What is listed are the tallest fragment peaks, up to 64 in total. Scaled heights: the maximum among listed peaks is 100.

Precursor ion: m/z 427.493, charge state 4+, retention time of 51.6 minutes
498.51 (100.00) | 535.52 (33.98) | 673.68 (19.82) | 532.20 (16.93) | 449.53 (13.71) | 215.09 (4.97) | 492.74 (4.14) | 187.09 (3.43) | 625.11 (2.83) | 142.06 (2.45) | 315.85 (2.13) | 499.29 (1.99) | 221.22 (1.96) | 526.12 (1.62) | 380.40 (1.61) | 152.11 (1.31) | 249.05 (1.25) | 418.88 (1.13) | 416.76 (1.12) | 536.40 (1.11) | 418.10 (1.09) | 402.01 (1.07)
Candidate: LTFPFVKDEAGNLKK
Confidence: secure, 99%
Could also be: none in contention
Bond coverage: 5 of 14 | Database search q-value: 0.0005 | Precursor neutral mass: 1705.943 Da
Ion assignments: 187.09: a2, 215.09: b2, 315.85: y6(2+), 449.53: y12(3+), 498.51: y13(3+), 532.20: y14(3+), 625.11: y11(2+), 673.68: y12(2+)

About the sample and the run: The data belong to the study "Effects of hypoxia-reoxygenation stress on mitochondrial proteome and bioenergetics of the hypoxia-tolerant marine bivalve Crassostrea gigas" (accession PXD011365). This sample is of Magallana gigas origin. Experimental condition: material: gill mitochondria. Digestion of the proteins employed trypsin. How were the ions fragmented? By CID. Fragments were measured at unit resolution, so match them within 0.5 m/z.